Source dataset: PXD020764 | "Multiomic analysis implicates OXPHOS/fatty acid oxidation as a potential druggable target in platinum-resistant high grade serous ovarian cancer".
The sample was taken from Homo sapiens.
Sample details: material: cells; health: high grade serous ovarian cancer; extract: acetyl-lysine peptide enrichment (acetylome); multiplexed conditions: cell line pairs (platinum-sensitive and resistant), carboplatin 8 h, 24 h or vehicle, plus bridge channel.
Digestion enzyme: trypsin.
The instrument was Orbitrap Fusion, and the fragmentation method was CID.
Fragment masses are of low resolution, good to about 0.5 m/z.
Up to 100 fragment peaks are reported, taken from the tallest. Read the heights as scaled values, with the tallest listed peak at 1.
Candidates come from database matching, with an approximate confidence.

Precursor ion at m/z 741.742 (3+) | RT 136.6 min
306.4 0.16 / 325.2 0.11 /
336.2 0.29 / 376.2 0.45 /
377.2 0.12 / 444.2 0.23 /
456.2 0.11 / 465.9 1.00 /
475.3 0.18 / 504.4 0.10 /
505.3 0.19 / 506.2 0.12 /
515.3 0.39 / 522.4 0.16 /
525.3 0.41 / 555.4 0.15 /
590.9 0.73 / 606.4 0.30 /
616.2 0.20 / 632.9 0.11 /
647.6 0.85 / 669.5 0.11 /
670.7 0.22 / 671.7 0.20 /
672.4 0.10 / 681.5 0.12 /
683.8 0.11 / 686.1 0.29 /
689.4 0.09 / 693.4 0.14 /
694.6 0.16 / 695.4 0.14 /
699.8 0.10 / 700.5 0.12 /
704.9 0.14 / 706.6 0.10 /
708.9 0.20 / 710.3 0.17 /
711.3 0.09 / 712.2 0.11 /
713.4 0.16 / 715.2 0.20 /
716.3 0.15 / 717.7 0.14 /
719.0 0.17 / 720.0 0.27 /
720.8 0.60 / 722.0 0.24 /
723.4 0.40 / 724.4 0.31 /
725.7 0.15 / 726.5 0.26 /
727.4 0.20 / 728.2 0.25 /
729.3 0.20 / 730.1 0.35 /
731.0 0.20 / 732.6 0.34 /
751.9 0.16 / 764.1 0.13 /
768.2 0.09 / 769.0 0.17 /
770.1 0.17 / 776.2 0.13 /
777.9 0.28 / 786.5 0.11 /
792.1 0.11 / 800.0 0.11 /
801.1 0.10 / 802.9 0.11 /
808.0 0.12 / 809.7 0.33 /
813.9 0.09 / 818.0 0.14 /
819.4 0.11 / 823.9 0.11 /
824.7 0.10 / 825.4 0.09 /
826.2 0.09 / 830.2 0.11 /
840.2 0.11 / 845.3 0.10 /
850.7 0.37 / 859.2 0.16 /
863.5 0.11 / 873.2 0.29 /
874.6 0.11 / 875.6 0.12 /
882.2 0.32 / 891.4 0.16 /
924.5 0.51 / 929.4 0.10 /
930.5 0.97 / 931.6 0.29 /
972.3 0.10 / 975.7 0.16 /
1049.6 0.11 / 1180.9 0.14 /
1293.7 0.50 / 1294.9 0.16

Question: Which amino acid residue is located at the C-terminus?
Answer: It is lysine (K).

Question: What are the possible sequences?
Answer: [TMT6plex]-YGDLANWMIPGK[Acetyl]MVK[TMT6plex] (prob. 0.99)

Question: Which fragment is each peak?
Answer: 376.2 y1; 475.3 y2; 606.4 y3; 930.5 y6; 465.9 y6++; 522.4 y7++; 830.2 y12++; 863.5 b6; 1049.6 b7; 525.3 b7++; 590.9 b8++; 1293.7 b9; 647.6 b9++; 809.7 b12++; 924.5 b14++; 377.2 y1 13C; 931.6 y6 13C; 1294.9 b9 13C

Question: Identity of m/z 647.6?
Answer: The annotation at m/z 647.6 is b9++, which stands for the first 9 residues (YGDLANWMI), charge 2+.